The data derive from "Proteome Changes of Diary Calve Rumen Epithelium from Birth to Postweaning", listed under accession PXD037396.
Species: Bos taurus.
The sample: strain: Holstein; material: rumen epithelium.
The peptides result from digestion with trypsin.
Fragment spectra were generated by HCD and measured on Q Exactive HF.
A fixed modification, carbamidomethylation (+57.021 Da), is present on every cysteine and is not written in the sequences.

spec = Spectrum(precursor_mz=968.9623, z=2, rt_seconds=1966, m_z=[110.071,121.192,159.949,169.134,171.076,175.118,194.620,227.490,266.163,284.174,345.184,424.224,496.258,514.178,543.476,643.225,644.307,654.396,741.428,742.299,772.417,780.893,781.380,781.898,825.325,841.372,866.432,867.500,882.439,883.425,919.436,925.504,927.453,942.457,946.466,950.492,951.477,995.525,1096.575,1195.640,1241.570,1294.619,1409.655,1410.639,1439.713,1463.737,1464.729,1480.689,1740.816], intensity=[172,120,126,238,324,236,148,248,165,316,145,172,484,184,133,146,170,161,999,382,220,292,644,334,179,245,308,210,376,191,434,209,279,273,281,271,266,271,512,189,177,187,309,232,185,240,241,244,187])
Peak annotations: imm. H = 110.07 | a2 = 169.13 | y2-H2O = 266.16 | y2 = 284.17 | y4 = 496.26 | internal-PGDEDE = 643.23 | b7 = 742.30 | b8 = 841.37 | y8 = 882.44 | y17++ = 919.44 | y9 = 995.53 | y10 = 1096.58 | y11 = 1195.64 | b13-H2O = 1294.62 | y13 = 1439.71 | y16 = 1740.82
Sequence: VPGDEDEVTISGLEPDHK
Confidence in the match: 99%
Formula: C82H129N21O33 | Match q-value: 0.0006